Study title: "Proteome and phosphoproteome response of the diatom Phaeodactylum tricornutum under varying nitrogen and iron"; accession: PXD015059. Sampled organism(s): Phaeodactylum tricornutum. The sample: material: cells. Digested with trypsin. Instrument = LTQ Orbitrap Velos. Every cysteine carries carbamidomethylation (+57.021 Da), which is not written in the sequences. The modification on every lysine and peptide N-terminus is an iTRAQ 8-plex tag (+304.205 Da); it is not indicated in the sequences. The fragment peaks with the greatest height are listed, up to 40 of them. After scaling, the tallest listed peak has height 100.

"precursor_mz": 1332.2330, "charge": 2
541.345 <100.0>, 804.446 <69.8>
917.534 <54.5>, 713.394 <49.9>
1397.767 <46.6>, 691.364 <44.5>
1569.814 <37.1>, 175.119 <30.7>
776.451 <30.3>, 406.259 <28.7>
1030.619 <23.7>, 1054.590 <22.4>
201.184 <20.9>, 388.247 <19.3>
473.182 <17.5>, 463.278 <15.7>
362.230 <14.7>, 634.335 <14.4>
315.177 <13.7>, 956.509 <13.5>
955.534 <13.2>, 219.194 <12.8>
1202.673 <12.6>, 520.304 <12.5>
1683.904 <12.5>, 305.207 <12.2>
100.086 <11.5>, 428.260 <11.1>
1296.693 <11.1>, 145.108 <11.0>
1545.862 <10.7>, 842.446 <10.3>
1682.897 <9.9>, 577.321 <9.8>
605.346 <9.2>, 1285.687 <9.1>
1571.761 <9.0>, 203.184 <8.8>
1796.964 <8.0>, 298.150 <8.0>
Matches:
1. TGGGGGLLIGDTIEVIEGDLIGM(ox)R | 0.90
Molecular formula: C107[13C]7H195N30[15N]O39S | Intensity explained: 77% | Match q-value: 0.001 | From protein: Transcription elongation factor SPT5 (PHATRDRAFT_47388, B7G376) | Protein positions: 474-497 | Order not fixed by the main ion series: G10-D11, T12-E14, V15-D19, L20-M23
Peak identities:
175.119,y1
315.177,y3-CH4SO
406.259,b1
428.260,y4-CH4SO
463.278,b2
520.304,b3
541.345,y5-CH4SO
577.321,b4
605.346,y5
634.335,b5
691.364,b6
713.394,y7-CH4SO
776.451,a7
804.446,b7
917.534,b8
1030.619,b9
1054.590,y10-CH4SO
1202.673,b11
1285.687,b12-H2O
1397.767,y13-CH4SO
1545.862,b14
1569.814,y15-CH4SO
1682.897,y16-CH4SO
1683.904,y16-CH4SO 13C